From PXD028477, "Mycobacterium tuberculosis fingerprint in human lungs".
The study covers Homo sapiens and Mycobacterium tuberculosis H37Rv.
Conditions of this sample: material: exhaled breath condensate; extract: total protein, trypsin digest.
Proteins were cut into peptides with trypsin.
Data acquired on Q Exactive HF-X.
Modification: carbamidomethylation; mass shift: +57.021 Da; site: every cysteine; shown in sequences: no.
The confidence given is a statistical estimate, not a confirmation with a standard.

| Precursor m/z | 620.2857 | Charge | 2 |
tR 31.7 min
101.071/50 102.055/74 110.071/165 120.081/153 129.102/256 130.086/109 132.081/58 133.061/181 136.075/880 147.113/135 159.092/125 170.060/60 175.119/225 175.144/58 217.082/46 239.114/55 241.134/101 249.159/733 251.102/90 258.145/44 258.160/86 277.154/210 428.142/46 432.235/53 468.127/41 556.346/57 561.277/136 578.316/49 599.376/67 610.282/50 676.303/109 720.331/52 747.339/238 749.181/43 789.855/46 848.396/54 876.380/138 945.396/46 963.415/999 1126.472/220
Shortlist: {"IYSEADEAWR": "almost certain, 99%"}
Modifications: none; Theoretical neutral mass: 1238.5568 Da; Explained intensity: 68%; Bond coverage: 8 of 9; Residues the ladder does not order: A8-W9
Labelled peaks: Imm-E = 102.055, Imm-Y = 136.075, Imm-W = 159.092, y1+ = 175.119, int(SE) = 217.082, a2+ = 249.159, int(YS) = 251.102, b2+ = 277.154, y3+ = 432.235, y4+ = 561.277, y5+ = 676.303, y6+ = 747.339, y7+ = 876.380, y8-H2O+ = 945.396, y8+ = 963.415, y9+ = 1126.472